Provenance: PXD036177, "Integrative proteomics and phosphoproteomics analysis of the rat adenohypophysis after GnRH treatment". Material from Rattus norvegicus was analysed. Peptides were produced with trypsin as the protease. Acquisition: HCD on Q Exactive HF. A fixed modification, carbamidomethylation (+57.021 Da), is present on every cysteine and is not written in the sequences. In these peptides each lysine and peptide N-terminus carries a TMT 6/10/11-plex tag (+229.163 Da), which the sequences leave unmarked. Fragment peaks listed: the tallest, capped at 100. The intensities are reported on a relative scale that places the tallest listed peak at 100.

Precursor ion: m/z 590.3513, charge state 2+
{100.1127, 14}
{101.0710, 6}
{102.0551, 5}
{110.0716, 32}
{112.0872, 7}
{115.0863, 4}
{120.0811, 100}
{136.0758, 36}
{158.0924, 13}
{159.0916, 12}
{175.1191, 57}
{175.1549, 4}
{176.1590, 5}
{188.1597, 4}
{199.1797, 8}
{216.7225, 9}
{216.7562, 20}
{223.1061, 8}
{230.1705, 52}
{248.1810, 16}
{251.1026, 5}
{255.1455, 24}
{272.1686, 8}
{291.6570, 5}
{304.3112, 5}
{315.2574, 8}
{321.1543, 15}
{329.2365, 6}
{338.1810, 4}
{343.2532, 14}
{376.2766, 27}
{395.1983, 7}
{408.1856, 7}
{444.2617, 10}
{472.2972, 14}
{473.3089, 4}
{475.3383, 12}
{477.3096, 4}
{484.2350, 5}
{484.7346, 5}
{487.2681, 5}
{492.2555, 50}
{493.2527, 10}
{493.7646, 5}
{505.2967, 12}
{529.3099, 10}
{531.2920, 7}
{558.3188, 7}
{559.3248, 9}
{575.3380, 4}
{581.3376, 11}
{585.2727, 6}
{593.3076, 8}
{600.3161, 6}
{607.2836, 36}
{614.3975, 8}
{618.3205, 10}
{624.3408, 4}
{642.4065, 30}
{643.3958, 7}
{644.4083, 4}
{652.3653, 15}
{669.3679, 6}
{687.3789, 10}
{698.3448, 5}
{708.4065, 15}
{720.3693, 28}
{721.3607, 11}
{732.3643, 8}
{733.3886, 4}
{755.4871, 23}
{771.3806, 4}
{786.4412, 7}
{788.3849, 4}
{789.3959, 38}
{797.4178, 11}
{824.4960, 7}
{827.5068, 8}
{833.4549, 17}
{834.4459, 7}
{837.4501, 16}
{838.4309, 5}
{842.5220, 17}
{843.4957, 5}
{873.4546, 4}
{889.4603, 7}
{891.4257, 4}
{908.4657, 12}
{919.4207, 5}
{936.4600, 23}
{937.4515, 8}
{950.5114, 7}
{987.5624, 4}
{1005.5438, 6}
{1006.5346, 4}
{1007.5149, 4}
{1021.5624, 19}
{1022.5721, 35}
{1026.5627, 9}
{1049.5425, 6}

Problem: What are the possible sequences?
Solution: LEGLISYR
Posterior probability: 99%

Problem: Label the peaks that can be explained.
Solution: 102.06 [imm(E)], 112.09 [imm(R-NH3)], 136.08 [imm(Y)], 158.09 [y1-NH3], 175.12 [y1], 230.17 [cleaved tag], 315.26 [a1], 321.15 [y2-NH3], 338.18 [y2], 343.25 [b1], 408.19 [y3-NH3], 472.30 [b2], 529.31 [b3], 581.34 [precursor-H2O^2], 642.41 [b4], 708.41 [y6], 755.49 [b5], 824.50 [b6-H2O], 837.45 [y7], 842.52 [b6], 987.56 [b7-H2O]
Likely co-fragmented peptide: VDSSNGFLIDGYPR, 3+, precursor 590.31. Ions: 492.26 [y4], 607.28 [y5], 720.37 [y6], 789.40 [b6], 833.45 [y7], 936.46 [b7], 1049.54 [b8]